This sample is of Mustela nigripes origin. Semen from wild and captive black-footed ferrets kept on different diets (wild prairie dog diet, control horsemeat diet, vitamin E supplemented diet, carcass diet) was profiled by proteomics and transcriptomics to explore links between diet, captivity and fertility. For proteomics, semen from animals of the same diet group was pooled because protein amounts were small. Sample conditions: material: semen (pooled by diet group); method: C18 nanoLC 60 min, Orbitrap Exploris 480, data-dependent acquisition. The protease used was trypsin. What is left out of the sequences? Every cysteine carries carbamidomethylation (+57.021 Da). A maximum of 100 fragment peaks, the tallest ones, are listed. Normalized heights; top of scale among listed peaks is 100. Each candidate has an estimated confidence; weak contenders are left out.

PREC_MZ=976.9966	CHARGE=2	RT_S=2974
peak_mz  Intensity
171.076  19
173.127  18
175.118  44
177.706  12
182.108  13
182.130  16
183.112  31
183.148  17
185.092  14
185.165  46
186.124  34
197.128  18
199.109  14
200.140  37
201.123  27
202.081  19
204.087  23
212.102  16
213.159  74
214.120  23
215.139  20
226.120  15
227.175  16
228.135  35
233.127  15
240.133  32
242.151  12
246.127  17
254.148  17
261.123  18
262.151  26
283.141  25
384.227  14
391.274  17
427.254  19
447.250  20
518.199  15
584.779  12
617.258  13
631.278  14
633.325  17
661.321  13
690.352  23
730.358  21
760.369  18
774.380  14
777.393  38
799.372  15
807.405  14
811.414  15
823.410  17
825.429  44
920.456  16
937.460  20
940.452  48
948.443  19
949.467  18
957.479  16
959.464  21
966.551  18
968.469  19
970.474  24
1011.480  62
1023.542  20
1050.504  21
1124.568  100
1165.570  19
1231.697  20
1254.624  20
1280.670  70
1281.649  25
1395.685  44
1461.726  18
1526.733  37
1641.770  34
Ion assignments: {"y(1)": 175.118, "a(2)": 185.165, "b(2)": 213.159, "b(4)": 427.254, "y(6)-NH3": 661.321, "b(7)": 730.358, "y(7)-H2O": 807.405, "b(8)-H2O": 811.414, "y(7)": 825.429, "y(8)": 940.452, "p-NH3^2": 968.469, "y(9)": 1011.480, "y(10)": 1124.568, "y(12)": 1280.670, "y(13)": 1395.685, "y(14)": 1526.733, "y(15)": 1641.770}
Interpretation: VLVDMDGVLADFEGGFLR (99%)
Monoisotopic mass: 1951.9713 Da; Explained intensity: 38%; Bond coverage: 11 of 17; From protein: 5'(3')-deoxyribonucleotidase, mitochondrial isoform X1 (NT5M, A0A8U0NCH4); Observed mass: 1951.979 Da; Order taken from the database: V1-L2, F12-L17